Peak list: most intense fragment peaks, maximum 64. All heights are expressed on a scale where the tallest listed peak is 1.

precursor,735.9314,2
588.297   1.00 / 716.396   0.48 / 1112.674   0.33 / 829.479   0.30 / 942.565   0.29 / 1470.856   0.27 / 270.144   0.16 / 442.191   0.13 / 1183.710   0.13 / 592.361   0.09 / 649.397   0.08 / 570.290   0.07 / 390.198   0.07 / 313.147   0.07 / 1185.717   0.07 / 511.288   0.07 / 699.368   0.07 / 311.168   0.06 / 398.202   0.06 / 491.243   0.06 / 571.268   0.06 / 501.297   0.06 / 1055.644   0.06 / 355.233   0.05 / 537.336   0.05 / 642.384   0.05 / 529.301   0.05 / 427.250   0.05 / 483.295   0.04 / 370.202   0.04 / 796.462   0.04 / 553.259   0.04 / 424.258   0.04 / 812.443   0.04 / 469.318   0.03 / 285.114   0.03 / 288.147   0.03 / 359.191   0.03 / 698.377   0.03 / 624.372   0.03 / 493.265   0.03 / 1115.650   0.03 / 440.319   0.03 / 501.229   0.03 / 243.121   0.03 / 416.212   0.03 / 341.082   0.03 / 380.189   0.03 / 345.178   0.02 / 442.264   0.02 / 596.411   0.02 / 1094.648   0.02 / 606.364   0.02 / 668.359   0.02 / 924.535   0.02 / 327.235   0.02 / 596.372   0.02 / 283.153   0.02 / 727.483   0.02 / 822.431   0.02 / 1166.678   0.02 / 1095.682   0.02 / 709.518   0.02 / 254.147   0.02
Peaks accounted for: {"390.198": "y3+ +NEK", "491.243": "y4+ +T", "588.297": "y5+ +P", "716.396": "y6+ +K", "829.479": "y7+ +L", "942.565": "y8+ +L", "1055.644": "y9+ +L", "1112.674": "y10+ +G", "1183.710": "y11+ +A", "592.361": "y11++", "359.191": "b4+", "416.212": "b5+ +G", "529.301": "b6+ +L", "642.384": "b7+ +L", "570.290": "y5-H2O+", "571.268": "y5-NH3+", "698.377": "y6-H2O+", "699.368": "y6-NH3+", "812.443": "y7-NH3+", "924.535": "y8-H2O+", "1094.648": "y10-H2O+", "1166.678": "y11-NH3+", "270.144": "b3-H2O+", "398.202": "b5-H2O+", "511.288": "b6-H2O+", "624.372": "b7-H2O+", "1470.856": "p+", "355.233": "internal IAGL", "442.191": "internal PTNE"}
Proposed sequence: SSIAGLLLKPTNEK
Conf.: high, 99%
Competing matches: none close
Modified residues: none
Share of listed intensity explained: 77%
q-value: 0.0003
From protein: Plectin (Plec, Q9QXS1)
Protein's organism: Mus musculus
Stretches of unproven order: S1-I3, N12-K14

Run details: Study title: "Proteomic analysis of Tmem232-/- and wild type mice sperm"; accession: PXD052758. The sample material stems from Mus musculus. Proteolytic enzyme: trypsin. Spectra were acquired on timsTOF Pro. Processing: isotope clusters collapsed and converted to charge 1; other peaks left as measured.